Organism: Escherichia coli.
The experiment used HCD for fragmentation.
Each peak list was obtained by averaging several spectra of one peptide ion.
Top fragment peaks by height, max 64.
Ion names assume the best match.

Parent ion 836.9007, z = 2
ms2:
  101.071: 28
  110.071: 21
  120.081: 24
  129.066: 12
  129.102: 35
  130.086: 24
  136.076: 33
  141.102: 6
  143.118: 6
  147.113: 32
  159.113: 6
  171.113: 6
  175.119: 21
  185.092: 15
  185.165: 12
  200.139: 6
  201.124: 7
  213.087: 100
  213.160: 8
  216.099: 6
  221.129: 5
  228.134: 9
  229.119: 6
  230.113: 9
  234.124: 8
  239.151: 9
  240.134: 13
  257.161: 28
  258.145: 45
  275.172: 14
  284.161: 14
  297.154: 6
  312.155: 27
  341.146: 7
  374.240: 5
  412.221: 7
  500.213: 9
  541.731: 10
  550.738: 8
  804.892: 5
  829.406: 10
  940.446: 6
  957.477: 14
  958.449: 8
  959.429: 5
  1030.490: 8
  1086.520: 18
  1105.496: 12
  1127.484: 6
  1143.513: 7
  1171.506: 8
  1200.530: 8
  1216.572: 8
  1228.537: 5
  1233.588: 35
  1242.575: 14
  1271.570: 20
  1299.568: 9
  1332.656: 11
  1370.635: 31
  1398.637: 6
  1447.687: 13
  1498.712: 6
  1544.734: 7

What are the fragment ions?
y2 = 297.154, y8 = 957.477, y9 = 1086.520, y10 = 1233.588, y11 = 1332.656, y12 = 1447.687, y13 = 1544.734, b2 = 129.066, b4 = 341.146, b10 = 1105.496, y8-NH3 = 940.446, y10-NH3 = 1216.572, a2 = 101.071, internal PDV = 312.155, F immonium = 120.081

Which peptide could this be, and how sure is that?
GAPDVFEQFNTAVQK with a sodium ion in place of a proton (+21.982 Da) (unlocalised) (near certain)